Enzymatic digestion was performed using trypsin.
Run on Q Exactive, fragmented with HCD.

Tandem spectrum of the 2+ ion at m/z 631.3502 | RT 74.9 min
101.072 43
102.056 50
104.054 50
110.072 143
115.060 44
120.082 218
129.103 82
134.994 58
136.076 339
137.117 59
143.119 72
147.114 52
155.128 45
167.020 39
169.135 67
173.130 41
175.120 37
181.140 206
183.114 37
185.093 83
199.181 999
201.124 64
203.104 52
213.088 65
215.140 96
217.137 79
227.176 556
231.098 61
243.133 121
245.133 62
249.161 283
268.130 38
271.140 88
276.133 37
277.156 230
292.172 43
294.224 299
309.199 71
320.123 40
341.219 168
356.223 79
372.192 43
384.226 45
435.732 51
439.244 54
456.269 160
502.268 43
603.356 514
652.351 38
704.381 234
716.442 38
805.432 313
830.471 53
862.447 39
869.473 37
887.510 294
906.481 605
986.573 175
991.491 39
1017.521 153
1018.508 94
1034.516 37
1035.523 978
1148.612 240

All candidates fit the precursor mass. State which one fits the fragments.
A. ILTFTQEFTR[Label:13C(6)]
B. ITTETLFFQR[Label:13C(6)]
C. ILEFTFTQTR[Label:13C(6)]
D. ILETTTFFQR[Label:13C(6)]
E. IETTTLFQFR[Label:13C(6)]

D

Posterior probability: 0.99
Interpreted peaks:
101.072 → imm. Q
102.056 → imm. E
120.082 → imm. F
181.140 → y1+
185.093 → int(TT-H2O)
199.181 → a2+
203.104 → int(TT)
213.088 → int(ET-H2O)
215.140 → int(LE-CO)
227.176 → b2+
231.098 → int(ET)
243.133 → int(LE)
276.133 → int(FQ)
292.172 → y2-NH3+
309.199 → y2+
356.223 → b3+
439.244 → y3-NH3+
456.269 → y3+
704.381 → y5+
805.432 → y6+
906.481 → y7+
1017.521 → y8-H2O+
1035.523 → y8+
1148.612 → y9+